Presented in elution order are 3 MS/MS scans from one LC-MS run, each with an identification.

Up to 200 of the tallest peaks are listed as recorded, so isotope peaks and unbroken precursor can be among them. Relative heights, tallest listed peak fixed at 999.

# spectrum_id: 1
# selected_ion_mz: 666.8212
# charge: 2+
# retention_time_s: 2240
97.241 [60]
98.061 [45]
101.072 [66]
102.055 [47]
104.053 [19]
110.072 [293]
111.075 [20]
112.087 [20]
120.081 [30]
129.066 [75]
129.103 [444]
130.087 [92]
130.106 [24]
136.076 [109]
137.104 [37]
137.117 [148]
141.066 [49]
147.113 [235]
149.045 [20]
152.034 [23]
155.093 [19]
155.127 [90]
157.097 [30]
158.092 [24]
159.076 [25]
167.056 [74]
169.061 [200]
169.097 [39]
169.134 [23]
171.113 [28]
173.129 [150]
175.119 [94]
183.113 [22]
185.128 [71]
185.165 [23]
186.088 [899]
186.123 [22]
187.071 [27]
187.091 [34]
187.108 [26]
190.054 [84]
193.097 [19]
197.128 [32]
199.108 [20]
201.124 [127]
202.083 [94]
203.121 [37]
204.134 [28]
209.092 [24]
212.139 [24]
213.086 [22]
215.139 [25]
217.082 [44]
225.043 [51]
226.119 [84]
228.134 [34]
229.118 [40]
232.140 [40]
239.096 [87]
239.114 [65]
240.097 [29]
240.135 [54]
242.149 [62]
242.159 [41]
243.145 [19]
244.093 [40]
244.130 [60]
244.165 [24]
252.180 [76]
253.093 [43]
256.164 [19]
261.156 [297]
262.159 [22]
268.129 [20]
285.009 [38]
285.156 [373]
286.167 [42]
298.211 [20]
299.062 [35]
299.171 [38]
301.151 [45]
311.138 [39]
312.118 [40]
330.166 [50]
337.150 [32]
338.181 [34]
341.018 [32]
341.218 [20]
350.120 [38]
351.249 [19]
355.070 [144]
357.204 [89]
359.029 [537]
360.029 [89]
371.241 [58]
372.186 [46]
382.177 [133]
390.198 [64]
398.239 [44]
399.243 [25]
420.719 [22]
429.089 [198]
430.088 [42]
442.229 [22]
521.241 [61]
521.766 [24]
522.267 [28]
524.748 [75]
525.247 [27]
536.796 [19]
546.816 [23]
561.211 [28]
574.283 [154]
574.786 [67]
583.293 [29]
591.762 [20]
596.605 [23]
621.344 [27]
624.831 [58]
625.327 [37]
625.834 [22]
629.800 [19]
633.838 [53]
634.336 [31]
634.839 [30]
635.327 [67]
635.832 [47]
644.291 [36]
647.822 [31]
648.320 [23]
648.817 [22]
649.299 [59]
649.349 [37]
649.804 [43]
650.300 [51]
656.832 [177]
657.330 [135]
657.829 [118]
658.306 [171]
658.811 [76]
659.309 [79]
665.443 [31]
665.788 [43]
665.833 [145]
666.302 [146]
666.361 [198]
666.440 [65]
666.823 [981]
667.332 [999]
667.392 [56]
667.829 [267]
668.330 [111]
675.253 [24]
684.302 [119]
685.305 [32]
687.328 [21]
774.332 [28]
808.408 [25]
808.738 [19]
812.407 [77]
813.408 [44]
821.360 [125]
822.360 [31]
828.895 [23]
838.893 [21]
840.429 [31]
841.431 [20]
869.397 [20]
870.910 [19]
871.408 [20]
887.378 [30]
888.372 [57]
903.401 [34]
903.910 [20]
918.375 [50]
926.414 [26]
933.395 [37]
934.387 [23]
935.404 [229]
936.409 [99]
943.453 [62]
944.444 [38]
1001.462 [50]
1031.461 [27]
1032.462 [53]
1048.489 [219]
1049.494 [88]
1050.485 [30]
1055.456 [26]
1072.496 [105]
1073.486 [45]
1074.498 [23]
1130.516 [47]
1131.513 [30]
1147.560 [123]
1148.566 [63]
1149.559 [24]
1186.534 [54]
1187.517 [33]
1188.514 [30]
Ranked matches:
1) GQVLNHYMENK, 99%
Matched peaks:
101.07 imm Q
102.06 imm E
104.05 imm M
110.07 imm H
111.08 imm H iso1
129.10 y1-H2O
130.09 y1-NH3
130.11 y1-H2O iso1
136.08 imm Y
147.11 y1
158.09 a2
169.06 b2-NH3
186.09 b2
187.09 b2 iso1
228.13 int. QV
243.15 y2-H2O
244.09 int. EN
244.13 y2-NH3
261.16 y2
262.16 y2 iso1
268.13 b3-NH3
285.16 b3
341.22 int. QVL
372.19 y3-H2O
390.20 y3
398.24 b4
399.24 b4 iso1
521.24 y4
524.75 y8^2
525.25 y8^2 iso1
561.21 int. HYME
574.28 y9^2
574.79 y9^2 iso1
621.34 a6
629.80 y10-NH3^2
649.35 b6
658.31 parent-NH3^2
658.81 parent-NH3^2 iso1
659.31 parent-NH3^2 iso2
666.82 parent^2
684.30 y5
685.31 y5 iso1
812.41 b7
813.41 b7 iso1
821.36 y6
822.36 y6 iso1
918.38 y7-NH3
926.41 b8-NH3
935.40 y7
936.41 y7 iso1
943.45 b8
1031.46 y8-NH3
1048.49 y8
1049.49 y8 iso1
1055.46 b9-NH3
1072.50 b9
1147.56 y9
1148.57 y9 iso1
1186.53 b10

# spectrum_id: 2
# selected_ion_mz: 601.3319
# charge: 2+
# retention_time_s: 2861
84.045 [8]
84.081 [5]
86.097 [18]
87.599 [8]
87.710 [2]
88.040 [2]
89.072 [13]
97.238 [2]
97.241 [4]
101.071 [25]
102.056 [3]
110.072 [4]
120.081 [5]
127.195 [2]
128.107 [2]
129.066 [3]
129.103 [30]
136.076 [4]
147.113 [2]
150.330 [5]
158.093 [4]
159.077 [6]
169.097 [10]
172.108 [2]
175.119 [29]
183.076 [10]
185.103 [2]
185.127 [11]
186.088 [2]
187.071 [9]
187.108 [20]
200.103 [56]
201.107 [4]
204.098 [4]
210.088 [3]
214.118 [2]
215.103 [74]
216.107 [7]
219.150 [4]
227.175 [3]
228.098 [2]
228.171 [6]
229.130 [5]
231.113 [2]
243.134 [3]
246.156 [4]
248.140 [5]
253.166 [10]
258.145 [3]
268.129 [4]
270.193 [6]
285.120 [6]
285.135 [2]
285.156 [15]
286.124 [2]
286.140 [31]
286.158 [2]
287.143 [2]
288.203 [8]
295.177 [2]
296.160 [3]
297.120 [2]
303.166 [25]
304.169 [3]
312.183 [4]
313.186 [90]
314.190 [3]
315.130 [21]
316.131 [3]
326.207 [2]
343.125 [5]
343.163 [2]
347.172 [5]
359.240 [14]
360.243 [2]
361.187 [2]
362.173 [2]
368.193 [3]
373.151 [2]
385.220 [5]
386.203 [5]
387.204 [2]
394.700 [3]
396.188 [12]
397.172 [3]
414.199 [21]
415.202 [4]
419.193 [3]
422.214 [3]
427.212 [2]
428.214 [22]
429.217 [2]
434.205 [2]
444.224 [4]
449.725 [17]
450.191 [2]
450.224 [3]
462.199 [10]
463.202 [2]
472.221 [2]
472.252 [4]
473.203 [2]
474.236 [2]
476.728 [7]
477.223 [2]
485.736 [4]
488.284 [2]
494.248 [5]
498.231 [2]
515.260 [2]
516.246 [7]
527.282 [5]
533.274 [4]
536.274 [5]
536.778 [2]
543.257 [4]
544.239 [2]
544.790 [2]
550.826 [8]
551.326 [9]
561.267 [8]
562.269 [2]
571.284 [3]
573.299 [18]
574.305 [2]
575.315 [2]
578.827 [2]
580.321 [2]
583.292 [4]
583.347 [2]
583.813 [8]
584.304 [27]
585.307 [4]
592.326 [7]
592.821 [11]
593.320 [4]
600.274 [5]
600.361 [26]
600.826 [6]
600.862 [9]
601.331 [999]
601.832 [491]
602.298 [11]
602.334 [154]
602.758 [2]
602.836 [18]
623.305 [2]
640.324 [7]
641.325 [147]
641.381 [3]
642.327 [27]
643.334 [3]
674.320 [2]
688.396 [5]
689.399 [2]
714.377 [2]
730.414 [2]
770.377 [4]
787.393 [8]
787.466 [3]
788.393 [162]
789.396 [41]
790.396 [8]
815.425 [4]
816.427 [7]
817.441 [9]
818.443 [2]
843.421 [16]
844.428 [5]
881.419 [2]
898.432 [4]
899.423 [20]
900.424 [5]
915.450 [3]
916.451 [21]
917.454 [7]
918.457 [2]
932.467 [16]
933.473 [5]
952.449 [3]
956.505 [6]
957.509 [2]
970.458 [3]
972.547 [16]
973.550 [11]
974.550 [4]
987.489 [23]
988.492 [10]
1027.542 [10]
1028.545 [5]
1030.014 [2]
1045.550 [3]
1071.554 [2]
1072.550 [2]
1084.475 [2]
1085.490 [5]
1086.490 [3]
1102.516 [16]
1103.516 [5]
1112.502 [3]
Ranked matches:
1) LRDSELELAR, 90%
Matched peaks:
84.05 imm E-H2O
86.10 imm L/I
88.04 imm D
102.06 imm E
158.09 y1-NH3
175.12 y1
229.13 y2-NH3
246.16 y2
253.17 b2-NH3
270.19 b2
359.24 y3
360.24 y3 iso1
368.19 b3-NH3
385.22 b3
422.21 b7^2
472.25 b4
488.28 y4
536.27 y9-NH3^2
536.78 y9-NH3^2 iso1
544.79 y9^2
592.33 parent-H2O^2
592.82 parent-NH3^2
593.32 parent-NH3^2 iso1
601.33 parent^2
601.83 parent^2 iso1
602.33 parent^2 iso2
602.84 parent^2 iso3
714.38 b6
730.41 y6
815.43 a7
817.44 y7
818.44 y7 iso1
843.42 b7
844.43 b7 iso1
915.45 y8-NH3
932.47 y8
933.47 y8 iso1
956.51 b8
957.51 b8 iso1
1027.54 b9
1028.55 b9 iso1
Apparently also in the isolation window: VKGQVLDTLAR (2+, m/z 600.36): b2 228.17, y5 575.32, y6 688.40, y7 787.47, y9 972.55

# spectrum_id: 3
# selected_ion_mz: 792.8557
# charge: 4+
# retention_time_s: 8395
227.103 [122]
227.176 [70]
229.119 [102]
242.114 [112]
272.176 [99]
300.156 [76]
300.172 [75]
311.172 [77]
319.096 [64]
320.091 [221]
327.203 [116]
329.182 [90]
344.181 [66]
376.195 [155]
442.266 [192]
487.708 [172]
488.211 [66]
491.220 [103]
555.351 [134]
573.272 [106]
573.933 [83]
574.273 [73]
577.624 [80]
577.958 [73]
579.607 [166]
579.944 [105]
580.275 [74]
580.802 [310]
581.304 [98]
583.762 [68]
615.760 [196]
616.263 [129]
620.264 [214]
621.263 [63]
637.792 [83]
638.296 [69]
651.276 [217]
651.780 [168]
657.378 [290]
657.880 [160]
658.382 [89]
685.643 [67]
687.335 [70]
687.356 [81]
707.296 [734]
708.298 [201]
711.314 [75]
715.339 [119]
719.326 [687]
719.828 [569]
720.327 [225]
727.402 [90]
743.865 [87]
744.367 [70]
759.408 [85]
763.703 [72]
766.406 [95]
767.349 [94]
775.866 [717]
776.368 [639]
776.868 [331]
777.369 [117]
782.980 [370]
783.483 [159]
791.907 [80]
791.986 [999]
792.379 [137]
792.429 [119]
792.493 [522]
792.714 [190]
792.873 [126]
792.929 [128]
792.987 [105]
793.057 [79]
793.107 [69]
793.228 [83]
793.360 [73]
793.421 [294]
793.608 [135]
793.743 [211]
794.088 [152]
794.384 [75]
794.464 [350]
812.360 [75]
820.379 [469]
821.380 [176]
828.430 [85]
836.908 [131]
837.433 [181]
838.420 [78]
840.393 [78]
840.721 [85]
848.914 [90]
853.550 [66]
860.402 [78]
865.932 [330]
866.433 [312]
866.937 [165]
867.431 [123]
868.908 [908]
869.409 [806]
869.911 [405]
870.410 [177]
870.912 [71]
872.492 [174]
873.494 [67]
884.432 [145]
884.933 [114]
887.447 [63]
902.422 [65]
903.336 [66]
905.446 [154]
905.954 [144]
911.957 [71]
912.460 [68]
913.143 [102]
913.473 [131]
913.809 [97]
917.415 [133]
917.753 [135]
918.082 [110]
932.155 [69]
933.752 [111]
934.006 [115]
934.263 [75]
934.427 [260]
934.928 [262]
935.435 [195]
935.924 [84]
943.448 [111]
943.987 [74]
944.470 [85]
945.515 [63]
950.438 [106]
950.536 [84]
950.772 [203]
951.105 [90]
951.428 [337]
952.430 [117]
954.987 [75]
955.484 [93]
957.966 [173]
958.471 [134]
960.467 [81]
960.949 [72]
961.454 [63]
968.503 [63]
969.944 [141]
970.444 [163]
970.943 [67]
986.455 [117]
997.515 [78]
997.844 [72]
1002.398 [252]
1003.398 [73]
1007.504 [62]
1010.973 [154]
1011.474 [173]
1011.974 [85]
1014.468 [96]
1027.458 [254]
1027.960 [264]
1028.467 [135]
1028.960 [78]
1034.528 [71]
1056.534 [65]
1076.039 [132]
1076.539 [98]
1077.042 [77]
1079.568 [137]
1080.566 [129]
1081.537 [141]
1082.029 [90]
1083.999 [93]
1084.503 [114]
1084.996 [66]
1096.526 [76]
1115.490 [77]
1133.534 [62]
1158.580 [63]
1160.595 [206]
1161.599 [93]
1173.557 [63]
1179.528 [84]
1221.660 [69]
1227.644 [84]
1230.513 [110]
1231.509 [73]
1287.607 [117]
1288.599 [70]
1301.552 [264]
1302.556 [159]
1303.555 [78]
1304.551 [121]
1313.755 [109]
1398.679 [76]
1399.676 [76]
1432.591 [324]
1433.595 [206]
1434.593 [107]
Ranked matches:
1) DGM(ox)VTMHDVLDAMWLYENHKDESM(ox)LR, 85%
Matched peaks:
300.16 int. LDA
320.09 b3
573.27 y9^2
579.61 y13^3
579.94 y13^3 iso1
580.28 y13^3 iso2
615.76 b11^2
616.26 b11^2 iso1
637.79 y10^2
638.30 y10^2 iso1
651.28 b12^2
651.78 b12^2 iso1
719.33 y11^2
719.83 y11^2 iso1
720.33 y11^2 iso2
743.87 y12-CH4SO^2
744.37 y12-CH4SO^2 iso1
767.35 y12-NH3^2
775.87 y12^2
776.37 y12^2 iso1
776.87 y12^2 iso2
777.37 y12^2 iso3
836.91 y13-CH4SO^2
868.91 y13^2
869.41 y13^2 iso1
869.91 y13^2 iso2
870.41 y13^2 iso3
902.42 y14-CH4SO^2
903.34 b8
917.42 y22^3
917.75 y22^3 iso1
918.08 y22^3 iso2
934.43 y14^2
934.93 y14^2 iso1
935.44 y14^2 iso2
950.44 y23^3
950.77 y23^3 iso1
951.11 y23^3 iso2
960.95 y15-H2O^2
961.45 y15-H2O^2 iso1
969.94 y15^2
970.44 y15^2 iso1
970.94 y15^2 iso2
1002.40 b9
1003.40 b9 iso1
1014.47 y8-NH3
1027.46 y16^2
1027.96 y16^2 iso1
1028.47 y16^2 iso2
1028.96 y16^2 iso3
1081.54 y9-CH4SO
1084.00 y17^2
1084.50 y17^2 iso1
1085.00 y17^2 iso2
1115.49 b10
1133.53 y18^2
1230.51 b11
1231.51 b11 iso1
1301.55 b12
1302.56 b12 iso1
1303.56 b12 iso2
1304.55 b12 iso3
1432.59 b13
1433.60 b13 iso1
1434.59 b13 iso2

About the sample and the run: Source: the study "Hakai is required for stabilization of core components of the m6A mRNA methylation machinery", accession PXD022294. Sample: Drosophila melanogaster. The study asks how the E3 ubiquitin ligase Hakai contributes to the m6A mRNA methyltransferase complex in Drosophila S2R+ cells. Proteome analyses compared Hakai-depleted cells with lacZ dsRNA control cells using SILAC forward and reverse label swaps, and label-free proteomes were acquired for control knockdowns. Sample conditions: strain: S2R+; material: cells; silac mix: Hakai knockdown (heavy) vs lacZ control knockdown (light), forward. Digestion of the proteins employed trypsin. Acquired on Q Exactive Plus with HCD.